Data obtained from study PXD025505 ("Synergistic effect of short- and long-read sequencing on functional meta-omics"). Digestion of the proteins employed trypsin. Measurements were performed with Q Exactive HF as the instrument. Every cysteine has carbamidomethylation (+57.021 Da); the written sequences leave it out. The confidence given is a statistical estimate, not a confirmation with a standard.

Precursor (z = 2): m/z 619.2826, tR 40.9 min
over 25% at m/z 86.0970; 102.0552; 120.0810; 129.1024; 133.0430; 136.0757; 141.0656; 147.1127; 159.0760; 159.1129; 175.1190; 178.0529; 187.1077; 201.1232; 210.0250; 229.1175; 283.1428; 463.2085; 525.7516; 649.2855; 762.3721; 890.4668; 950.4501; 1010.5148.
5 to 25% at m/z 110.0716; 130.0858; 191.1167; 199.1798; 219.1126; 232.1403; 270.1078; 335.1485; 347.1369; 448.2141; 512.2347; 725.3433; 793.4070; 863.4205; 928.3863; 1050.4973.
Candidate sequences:
- GTESTLWQCR (very strong, 99%)
Modified residues: only the fixed ones
Mass error: -4.1 ppm
Intensity explained: 40%
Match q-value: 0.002
Precursor neutral mass: 1236.551 Da
Interpreted peaks: imm L/I 86.0970 | imm E 102.0552 | imm C(cam) 133.0430 | b2-H2O+ 141.0656 | b2+ 159.0760 | y1+ 175.1190 | b3-H2O+ 270.1078 | y2+ 335.1485 | y3+ 463.2085 | y4+ 649.2855 | y5+ 762.3721 | y6+ 863.4205 | y7+ 950.4501